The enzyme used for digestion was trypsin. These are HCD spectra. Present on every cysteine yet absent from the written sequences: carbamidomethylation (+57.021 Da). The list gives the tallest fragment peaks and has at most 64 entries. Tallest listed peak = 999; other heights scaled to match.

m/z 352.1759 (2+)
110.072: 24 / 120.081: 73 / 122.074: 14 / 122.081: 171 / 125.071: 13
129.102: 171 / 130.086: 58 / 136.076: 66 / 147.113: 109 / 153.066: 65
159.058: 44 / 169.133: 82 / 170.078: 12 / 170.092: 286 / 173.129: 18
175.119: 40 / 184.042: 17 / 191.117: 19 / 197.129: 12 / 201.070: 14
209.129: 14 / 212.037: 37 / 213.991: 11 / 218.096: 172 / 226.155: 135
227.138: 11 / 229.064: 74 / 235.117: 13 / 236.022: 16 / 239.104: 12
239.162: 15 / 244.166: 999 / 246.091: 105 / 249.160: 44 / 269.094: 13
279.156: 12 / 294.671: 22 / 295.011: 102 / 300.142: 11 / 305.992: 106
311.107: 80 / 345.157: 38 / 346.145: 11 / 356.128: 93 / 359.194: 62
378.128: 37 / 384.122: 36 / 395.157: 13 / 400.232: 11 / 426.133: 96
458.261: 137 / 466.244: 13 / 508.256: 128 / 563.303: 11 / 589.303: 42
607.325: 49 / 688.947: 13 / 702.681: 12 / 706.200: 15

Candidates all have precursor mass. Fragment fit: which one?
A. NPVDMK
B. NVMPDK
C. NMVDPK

C = NMVDPK.

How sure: 0.98
Peaks accounted for:
147.11	y1 +K
244.17	y2 +P
359.19	y3 +D
458.26	y4 +V
589.30	y5 +M
246.09	b2 +NM
345.16	b3 +V
129.10	y1-18
130.09	y1-17
226.16	y2-18
227.14	y2-17
229.06	b2-17
218.10	a2
346.15	internal-MVD